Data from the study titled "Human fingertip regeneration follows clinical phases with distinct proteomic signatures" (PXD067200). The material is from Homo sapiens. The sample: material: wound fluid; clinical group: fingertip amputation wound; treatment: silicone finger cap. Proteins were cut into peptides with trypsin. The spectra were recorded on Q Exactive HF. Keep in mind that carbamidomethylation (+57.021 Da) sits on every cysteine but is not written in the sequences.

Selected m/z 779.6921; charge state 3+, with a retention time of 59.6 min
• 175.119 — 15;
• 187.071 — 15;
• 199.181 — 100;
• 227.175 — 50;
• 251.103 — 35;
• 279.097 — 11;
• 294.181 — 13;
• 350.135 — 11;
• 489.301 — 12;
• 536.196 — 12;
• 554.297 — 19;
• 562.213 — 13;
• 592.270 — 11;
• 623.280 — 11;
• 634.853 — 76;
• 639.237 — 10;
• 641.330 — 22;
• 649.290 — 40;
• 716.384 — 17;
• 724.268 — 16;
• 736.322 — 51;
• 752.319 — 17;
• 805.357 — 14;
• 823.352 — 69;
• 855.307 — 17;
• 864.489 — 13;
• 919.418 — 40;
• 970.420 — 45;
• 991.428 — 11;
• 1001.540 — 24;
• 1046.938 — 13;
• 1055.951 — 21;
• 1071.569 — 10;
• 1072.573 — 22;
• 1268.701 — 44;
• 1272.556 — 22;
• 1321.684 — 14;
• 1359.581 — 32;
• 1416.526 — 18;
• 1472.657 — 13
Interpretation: LLEGEDAHLSSSQFSSGSQSS[+27.9949]R (confidence 0.30); else LLEGEDAHLSSSQFSSGSQS[+27.9949]SR (confidence 0.30); else LLEGEDAHLSSSQFSSGS[+27.9949]QSSR (confidence 0.30)
Protein: Keratin, type I cytoskeletal 14 (KRT14, P02533) | Location: 418-439 | Organism: Homo sapiens
Fragment annotation for the leading candidate:
- 175.119: y1
- 187.071: internal EG
- 199.181: a2
- 227.175: b2
- 592.270: y5
- 649.290: y6
- 736.322: y7
- 805.357: y15^2
- 823.352: y8
- 970.420: y9
- 991.428: y19^2
- 1046.938: y20-H2O^2
- 1055.951: y20^2
- 1272.556: y12
- 1359.581: y13
- 1472.657: y14